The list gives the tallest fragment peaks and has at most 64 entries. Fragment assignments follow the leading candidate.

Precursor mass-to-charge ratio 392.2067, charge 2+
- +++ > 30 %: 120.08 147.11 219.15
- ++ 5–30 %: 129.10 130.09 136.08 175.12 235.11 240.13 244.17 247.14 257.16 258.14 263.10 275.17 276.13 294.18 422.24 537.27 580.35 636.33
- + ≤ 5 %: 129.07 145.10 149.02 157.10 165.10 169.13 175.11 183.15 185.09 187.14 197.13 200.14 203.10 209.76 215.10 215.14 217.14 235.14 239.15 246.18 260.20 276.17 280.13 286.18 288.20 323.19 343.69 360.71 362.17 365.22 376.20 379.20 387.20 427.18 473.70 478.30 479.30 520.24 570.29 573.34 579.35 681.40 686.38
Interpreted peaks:
y1 +K: 147.11
y5: 537.27
y6 +V: 636.33
b2 +FV: 247.14
y1-H2O: 129.10
y1-NH3: 130.09
y2-H2O: 200.14
y5-NH3: 520.24
a2: 219.15
a3: 276.17
internal-VG: 157.10
internal-FD-CO: 235.11
internal-FD: 263.10
imm F: 120.08
Match: FVGFDAK, probability 0.75
Measured neutral mass: 782.399 Da

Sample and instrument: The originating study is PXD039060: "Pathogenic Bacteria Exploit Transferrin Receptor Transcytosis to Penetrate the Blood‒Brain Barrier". The biological material was derived from Homo sapiens. Conditions of this sample: strain: HBMEC (human brain microvascular endothelial cells). Proteolysis: trypsin. Recorded with HCD fragmentation (instrument: Q Exactive HF).